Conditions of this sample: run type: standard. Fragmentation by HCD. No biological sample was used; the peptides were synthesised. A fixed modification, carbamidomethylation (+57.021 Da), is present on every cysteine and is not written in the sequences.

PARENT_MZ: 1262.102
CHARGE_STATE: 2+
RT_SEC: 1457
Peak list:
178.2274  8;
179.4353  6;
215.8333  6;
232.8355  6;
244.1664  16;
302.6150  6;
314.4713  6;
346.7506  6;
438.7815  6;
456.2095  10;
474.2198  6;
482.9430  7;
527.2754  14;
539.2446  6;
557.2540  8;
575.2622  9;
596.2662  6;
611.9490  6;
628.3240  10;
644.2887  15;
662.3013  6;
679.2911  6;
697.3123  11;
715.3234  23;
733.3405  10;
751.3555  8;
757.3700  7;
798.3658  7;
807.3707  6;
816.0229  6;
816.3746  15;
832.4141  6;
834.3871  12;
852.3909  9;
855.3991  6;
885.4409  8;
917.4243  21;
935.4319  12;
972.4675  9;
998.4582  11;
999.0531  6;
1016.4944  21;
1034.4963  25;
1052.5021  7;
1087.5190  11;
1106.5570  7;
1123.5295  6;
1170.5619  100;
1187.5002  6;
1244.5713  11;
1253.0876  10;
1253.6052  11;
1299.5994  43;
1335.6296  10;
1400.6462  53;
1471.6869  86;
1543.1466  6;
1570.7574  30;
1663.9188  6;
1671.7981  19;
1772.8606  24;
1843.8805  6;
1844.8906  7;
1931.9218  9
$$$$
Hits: {"STTTTTSATTVATEPTSQETGPEPK": "confident"}
Chemical formula: C103H171N27O46 | Explained intensity: 69% | Backbone bonds with an ion: 15 of 24 | Order not shown by the fragments: S1-T5, T6-S7, P15-T16, G21-E23, P24-K25
What each peak is:
| m/z | ion |
|---|---|
| 244.1664 | y2 |
| 474.2198 | b5-18 |
| 527.2754 | y5 |
| 575.2622 | b6-18 |
| 628.3240 | y6 |
| 644.2887 | int PTSQET |
| 662.3013 | b7-18 |
| 733.3405 | b8-18 |
| 751.3555 | b8 |
| 757.3700 | y7 |
| 834.3871 | b9-18 |
| 852.3909 | b9 |
| 885.4409 | y8 |
| 935.4319 | b10-18 |
| 972.4675 | y9 |
| 1016.4944 | y20^2 |
| 1034.4963 | b11-18 |
| 1052.5021 | b11 |
| 1123.5295 | b12 |
| 1170.5619 | y11 |
| 1253.0876 | precursor-18^2 |
| 1253.6052 | precursor-17^2 |
| 1299.5994 | y12 |
| 1335.6296 | b14-18 |
| 1400.6462 | y13 |
| 1471.6869 | y14 |
| 1570.7574 | y15 |
| 1671.7981 | y16 |
| 1772.8606 | y17 |
| 1843.8805 | y18 |
| 1844.8906 | y18 M+1 |